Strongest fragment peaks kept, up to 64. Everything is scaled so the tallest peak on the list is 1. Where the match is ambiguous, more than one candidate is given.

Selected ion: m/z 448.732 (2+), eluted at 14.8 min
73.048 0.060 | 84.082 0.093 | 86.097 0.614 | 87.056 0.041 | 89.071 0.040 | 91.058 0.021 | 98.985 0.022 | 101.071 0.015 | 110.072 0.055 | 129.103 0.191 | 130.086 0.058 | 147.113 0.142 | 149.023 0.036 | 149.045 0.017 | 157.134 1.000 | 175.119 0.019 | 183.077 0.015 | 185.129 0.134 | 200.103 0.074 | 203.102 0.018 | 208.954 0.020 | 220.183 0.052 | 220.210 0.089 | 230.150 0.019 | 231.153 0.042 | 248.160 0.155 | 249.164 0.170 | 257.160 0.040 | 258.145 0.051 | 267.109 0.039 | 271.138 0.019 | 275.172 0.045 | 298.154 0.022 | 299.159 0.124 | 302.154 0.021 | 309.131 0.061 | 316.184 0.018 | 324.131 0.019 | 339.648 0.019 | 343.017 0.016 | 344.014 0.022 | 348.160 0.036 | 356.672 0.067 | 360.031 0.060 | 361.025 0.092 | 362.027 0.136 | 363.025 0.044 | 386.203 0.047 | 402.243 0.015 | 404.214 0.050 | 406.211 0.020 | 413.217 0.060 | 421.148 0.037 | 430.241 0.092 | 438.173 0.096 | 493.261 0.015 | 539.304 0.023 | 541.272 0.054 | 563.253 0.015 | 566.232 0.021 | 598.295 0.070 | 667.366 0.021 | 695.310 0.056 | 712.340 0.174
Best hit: AINGHEQK
Confidence: 99%
Formula: C37H61N13O13
Explained intensity: 66%
Cleavages seen: 7 of 7
Protein match: Spectrin alpha chain (alpha-Spec, P13395)
Taxon: Drosophila melanogaster
Precursor neutral mass: 895.449 Da
Order not shown by the fragments: none
Assigned peaks: K-NH3 immonium (84.082) | L/I immonium (86.097) | N immonium (87.056) | Q immonium (101.071) | H immonium (110.072) | y1-H2O (129.103) | y1-NH3 (130.086) | y1 (147.113) | a2 (157.134) | b2 (185.129) | y2-H2O (257.160) | y2-NH3 (258.145) | internal HE (267.109) | y4++ (271.138) | y2 (275.172) | internal NGH (309.131) | internal GHE (324.131) | y6-NH3++ (348.160) | y6++ (356.672) | y3-H2O (386.203) | y3 (404.214) | y7++ (413.217) | internal NGHE (438.173) | y4 (541.272) | y5 (598.295) | y6-NH3 (695.310) | y6 (712.340)

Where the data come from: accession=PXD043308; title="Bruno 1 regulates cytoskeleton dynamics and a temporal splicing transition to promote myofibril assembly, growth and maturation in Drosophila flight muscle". Material from Drosophila melanogaster was analysed. Sample conditions: material: flight muscle. Digestion of the proteins employed trypsin. MS/MS on Q Exactive HF, fragmentation by HCD.